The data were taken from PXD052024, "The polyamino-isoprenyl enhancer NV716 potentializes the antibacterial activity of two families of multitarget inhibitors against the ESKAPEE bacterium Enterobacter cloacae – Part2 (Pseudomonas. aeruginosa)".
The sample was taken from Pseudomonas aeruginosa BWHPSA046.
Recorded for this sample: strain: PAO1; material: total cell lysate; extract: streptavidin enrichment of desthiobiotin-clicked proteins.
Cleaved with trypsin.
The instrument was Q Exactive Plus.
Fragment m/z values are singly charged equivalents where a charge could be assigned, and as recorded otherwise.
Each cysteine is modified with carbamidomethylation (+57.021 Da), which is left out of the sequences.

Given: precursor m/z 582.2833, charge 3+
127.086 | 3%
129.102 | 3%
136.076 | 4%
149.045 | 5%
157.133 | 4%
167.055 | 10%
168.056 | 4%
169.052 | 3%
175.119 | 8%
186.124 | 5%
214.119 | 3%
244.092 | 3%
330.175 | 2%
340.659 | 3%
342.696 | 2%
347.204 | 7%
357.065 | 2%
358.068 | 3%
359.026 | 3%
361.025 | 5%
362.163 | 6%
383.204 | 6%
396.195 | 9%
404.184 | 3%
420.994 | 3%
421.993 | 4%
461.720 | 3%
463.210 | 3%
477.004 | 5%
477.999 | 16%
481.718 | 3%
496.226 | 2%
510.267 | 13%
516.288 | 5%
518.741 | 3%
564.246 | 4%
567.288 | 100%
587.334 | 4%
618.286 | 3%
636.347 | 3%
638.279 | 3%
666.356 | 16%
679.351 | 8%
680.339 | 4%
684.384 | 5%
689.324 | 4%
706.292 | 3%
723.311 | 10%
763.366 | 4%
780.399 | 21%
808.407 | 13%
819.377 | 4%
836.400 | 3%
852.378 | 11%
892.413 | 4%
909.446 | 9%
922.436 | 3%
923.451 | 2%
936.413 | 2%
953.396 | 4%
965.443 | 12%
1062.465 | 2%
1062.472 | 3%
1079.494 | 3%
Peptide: AGGK[Carbamyl]HNDLENVGYTAR
Conf.: 0.85
Close rivals: nothing close
Monoisotopic mass: 1743.8289 Da | Precursor mass error: -0.5 ppm | From protein: Alanine--tRNA ligase (alaS, Q9I553) | Residues: 69-84 | Protein's organism: Pseudomonas aeruginosa | Measured neutral mass: 1743.828 Da | Order not fixed by the main ion series: A1-D7, T14-A15
Explained peaks: immonium Y 136.076; y1 175.119; NV-CO internal 186.124; NV internal 214.119; EN internal 244.092; y3-NH3 330.175; y3 347.204; b7(2+) 362.163; y4 510.267; y5 567.288; b12(2+) 618.286; y6 666.356; b7-NH3 706.292; b7 723.311; y7-NH3 763.366; y7 780.399; a8 808.407; b8-NH3 819.377; b8 836.400; y8-NH3 892.413; y8 909.446; b9 965.443; b10-NH3 1062.465; b10 1079.494